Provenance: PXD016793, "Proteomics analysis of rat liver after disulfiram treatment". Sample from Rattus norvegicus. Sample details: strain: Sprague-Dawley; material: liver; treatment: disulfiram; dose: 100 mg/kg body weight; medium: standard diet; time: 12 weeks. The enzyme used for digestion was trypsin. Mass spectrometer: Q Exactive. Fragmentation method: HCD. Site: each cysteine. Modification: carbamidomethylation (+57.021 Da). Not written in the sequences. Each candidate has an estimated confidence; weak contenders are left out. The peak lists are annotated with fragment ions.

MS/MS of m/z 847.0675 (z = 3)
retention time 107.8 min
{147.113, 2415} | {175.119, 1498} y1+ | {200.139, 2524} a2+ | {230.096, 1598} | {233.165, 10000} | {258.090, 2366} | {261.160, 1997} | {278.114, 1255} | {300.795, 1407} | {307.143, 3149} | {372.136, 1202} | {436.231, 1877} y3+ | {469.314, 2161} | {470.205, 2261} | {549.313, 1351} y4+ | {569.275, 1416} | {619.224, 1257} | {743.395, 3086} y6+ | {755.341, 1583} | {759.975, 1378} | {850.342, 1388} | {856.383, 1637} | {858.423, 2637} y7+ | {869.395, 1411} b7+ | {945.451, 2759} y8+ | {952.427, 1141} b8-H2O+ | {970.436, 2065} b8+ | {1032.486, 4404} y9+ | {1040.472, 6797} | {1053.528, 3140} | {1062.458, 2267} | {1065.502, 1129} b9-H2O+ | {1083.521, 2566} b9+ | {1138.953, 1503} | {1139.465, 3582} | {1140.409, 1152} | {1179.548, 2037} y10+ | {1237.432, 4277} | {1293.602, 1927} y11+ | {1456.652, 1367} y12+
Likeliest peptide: NIFHQNDTIYNFSSN[Deamidated]GHLFNR
Confidence: secure
Alternative assignments: none
Modified residues: deamidation on N15
Cleavages seen: 12 of 20
Measured neutral mass: 2538.181 Da